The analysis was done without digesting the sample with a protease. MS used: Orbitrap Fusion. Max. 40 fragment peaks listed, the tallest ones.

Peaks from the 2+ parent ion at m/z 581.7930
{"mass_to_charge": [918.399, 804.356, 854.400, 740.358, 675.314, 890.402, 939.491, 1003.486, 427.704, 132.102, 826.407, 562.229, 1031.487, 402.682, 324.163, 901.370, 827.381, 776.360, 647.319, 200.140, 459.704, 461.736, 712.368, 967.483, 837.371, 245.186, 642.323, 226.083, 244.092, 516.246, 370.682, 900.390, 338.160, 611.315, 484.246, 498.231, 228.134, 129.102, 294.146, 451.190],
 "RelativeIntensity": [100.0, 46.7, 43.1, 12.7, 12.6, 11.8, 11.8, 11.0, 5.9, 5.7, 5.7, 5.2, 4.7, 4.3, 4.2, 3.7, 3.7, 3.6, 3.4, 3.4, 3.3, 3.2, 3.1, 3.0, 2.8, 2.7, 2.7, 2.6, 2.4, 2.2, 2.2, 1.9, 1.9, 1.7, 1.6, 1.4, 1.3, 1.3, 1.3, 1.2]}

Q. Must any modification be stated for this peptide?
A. Yes: oxidation on M1.

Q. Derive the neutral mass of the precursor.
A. 1161.571 Da, found by subtracting 1.00728 from the m/z and multiplying the difference by 2.

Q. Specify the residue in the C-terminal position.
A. Leucine or isoleucine, written L/I.

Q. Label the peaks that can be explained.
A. 132.102: y1 | 200.140: int(NI-CO) | 226.083: int(EN-H2O) | 228.134: int(NI) | 244.092: int(EN) | 245.186: y2 | 338.160: b5^2 | 402.682: b6^2 | 451.190: b7-NH3^2 | 459.704: b7^2 | 498.231: b4-CH4SO | 516.246: b8^2 | 562.229: b4 | 611.315: b5-CH4SO | 647.319: a5 | 675.314: b5 | 740.358: b6-CH4SO | 776.360: a6 | 804.356: b6 | 854.400: b7-CH4SO | 890.402: a7 | 900.390: b7-H2O | 901.370: b7-NH3 | 918.399: b7 | 967.483: b8-CH4SO | 1003.486: a8 | 1031.487: b8

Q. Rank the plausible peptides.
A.
1) M(ox)ERELENII: 99%

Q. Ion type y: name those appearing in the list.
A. y1 and y2.

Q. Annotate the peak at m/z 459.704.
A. m/z: 459.704 | Ion: b7^2 | Description: the first 7 residues (MERELEN), charge 2+

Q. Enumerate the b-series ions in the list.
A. b4, b5, b6, b7 and b8.